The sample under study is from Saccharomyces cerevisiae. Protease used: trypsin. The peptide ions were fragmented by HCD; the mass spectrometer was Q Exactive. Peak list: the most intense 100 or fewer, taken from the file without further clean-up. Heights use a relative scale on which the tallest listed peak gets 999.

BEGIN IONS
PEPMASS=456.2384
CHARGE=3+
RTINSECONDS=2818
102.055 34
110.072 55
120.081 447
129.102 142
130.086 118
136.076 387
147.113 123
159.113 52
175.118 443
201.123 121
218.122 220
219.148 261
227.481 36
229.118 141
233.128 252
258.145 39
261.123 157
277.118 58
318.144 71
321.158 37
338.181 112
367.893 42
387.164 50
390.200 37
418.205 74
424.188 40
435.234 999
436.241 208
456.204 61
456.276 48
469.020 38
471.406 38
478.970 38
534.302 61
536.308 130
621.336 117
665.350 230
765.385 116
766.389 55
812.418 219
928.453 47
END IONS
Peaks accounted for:
y1: 175.12
y2: 338.18
y3: 435.23
y3++: 218.12
y4: 534.30
y5: 621.34
y7: 765.39
y8: 928.45
b2: 229.12
y2-NH3: 321.16
y3-NH3: 418.21
a2: 201.12
int PY-CO: 233.13
int PY: 261.12
int PYG: 318.14
immonium Y: 136.08
y3 13C: 436.24
y7 13C: 766.39
First choice: LDIPYGSSVPYR
Match confidence: confident, 99%
Molecular formula: C63H95N15O19
Error: +0.4 ppm
Matched intensity: 61%
Bonds covered: 8 of 11
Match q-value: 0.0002
From protein: Probable mannosyltransferase KTR3 (KTR3, P38130)
Protein positions: 176-187
Protein's organism: Saccharomyces cerevisiae